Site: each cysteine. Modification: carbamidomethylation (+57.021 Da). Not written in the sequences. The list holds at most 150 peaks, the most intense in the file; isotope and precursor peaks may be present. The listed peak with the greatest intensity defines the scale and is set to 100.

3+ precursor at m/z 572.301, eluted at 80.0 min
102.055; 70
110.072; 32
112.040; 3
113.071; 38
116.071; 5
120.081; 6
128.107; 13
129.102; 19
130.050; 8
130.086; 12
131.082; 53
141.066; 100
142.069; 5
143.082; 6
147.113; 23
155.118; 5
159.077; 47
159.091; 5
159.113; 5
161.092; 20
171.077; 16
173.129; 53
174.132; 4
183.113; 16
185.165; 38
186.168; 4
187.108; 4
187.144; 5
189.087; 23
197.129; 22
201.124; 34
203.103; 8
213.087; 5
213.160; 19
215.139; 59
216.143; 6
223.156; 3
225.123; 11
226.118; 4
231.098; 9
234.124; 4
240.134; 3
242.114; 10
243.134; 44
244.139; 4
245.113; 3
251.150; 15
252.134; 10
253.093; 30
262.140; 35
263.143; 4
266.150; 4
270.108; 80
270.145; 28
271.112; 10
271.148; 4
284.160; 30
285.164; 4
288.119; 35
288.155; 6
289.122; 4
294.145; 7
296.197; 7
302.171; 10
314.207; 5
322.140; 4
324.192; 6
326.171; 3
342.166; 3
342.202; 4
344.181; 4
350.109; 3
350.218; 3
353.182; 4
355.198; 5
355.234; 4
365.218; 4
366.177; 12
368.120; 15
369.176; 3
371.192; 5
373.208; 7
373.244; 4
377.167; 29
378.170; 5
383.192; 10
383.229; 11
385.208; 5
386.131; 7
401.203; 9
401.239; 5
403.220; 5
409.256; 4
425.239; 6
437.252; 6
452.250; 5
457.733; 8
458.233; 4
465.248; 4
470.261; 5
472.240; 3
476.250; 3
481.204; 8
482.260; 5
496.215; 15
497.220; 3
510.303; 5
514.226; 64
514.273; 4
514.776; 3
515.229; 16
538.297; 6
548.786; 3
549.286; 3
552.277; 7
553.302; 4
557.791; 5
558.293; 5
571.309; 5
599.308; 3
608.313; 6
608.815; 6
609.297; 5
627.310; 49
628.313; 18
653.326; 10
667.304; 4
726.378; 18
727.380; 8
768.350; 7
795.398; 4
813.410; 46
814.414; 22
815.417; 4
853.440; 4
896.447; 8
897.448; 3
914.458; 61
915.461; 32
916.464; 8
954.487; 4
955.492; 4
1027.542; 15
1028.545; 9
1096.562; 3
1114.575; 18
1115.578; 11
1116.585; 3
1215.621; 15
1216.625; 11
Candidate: GTELVTSLTSVLHDDK - confident
Monoisotopic mass: 1713.8785 Da; Share of listed intensity explained: 84%; Cleavages seen: 14 of 15; Residues whose order the peaks leave open: G1-T2
Peak identities:
- 147.113: y(1)
- 262.140: y(2)
- 377.167: y(3)
- 189.087: y(3) 2+
- 514.226: y(4)
- 627.310: y(5)
- 726.378: y(6)
- 813.410: y(7)
- 914.458: y(8)
- 457.733: y(8) 2+
- 1027.542: y(9)
- 514.273: y(9) 2+
- 1114.575: y(10)
- 557.791: y(10) 2+
- 1215.621: y(11)
- 608.313: y(11) 2+
- 159.077: b(2)
- 288.119: b(3)
- 401.203: b(4)
- 129.102: y(1)-H2O
- 130.086: y(1)-NH3
- 245.113: y(2)-NH3
- 496.215: y(4)-H2O
- 609.297: y(5)-H2O
- 795.398: y(7)-H2O
- 896.447: y(8)-H2O
- 1096.562: y(10)-H2O
- 548.786: y(10)-H2O 2+
- 599.308: y(11)-H2O 2+
- 141.066: b(2)-H2O
- 270.108: b(3)-H2O
- 383.192: b(4)-H2O
- 482.260: b(5)-H2O
- 131.082: a(2)
- 373.208: a(4)
- 159.113: internal SV-CO
- 173.129: internal VT-CO
- 183.113: internal VT-H2O
- 185.165: internal LV-CO
- 187.108: internal SV
- 187.144: internal LT-CO
- 197.129: internal LT-H2O
- 201.124: internal VT
- 203.103: internal TE-CO
- 213.087: internal TE-H2O
- 213.160: internal LV
- 215.139: internal LT
- 223.156: internal LH-CO
- 225.123: internal EL-H2O
- 231.098: internal TE
- 243.134: internal EL
- 251.150: internal LH
- 253.093: internal HD
- 270.145: internal VTS-H2O
- 284.160: internal TSL-H2O
- 288.155: internal VTS
- 296.197: internal LVT-H2O
- 302.171: internal TSL
- 314.207: internal LVT
- 324.192: internal ELV-H2O
- 326.171: internal TEL-H2O
- 342.202: internal ELV
- 344.181: internal TEL
- 350.218: internal VLH
- 366.177: internal LHD
- 368.120: internal HDD
- 401.239: internal LVTS
- 403.220: internal TSLT
- 437.252: internal SVLH
- 465.248: internal VLHD
- 481.204: internal LHDD
- 102.055: immonium E
- 110.072: immonium H
- 142.069: b(2)-H2O isotope
- 174.132: internal VT-CO isotope
- 186.168: internal LV-CO isotope
- 216.143: internal LT isotope
- 244.139: internal EL isotope
- 263.143: y(2) isotope
- 271.112: b(3)-H2O isotope
- 271.148: internal VTS-H2O isotope
- 285.164: internal TSL-H2O isotope
- 289.122: b(3) isotope
- 378.170: y(3) isotope
- 458.233: y(8) 2+ isotope
- 497.220: y(4)-H2O isotope
- 514.776: y(9) 2+ isotope
- 515.229: y(4) isotope
- 549.286: y(10)-H2O 2+ isotope
- 558.293: y(10) 2+ isotope
- 608.815: y(11) 2+ isotope
- 628.313: y(5) isotope
- 727.380: y(6) isotope
- 814.414: y(7) isotope
- 815.417: y(7) 2nd isotope
- 897.448: y(8)-H2O isotope
- 915.461: y(8) isotope
- 916.464: y(8) 2nd isotope
- 1028.545: y(9) isotope
- 1115.578: y(10) isotope
- 1116.585: y(10) 2nd isotope
- 1216.625: y(11) isotope

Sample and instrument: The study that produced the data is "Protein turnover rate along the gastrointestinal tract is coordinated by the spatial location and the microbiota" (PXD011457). Sample from Mus musculus. Enzyme: trypsin. Frag. method: HCD.